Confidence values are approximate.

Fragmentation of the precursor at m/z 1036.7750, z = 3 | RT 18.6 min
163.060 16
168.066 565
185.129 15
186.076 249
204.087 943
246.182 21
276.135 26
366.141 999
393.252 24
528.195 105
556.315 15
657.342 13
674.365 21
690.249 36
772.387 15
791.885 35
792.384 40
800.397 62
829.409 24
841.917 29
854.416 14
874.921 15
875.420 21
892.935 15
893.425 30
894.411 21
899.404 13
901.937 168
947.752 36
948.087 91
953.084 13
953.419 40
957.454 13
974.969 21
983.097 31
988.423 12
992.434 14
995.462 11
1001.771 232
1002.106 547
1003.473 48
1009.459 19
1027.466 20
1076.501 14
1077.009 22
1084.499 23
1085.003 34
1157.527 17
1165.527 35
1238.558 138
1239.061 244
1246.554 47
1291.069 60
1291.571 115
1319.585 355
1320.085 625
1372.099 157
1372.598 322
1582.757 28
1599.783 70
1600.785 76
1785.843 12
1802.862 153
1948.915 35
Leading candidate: unknown
Neutral mass: 3107.303 Da

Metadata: The sample is from Homo sapiens. Conditions of this sample: extract: anti-MSLN affinity-purified shed MSLN, trypsin digest; fraction: fraction 4. Peptides were generated by digestion with trypsin. MS/MS acquired on Orbitrap Fusion.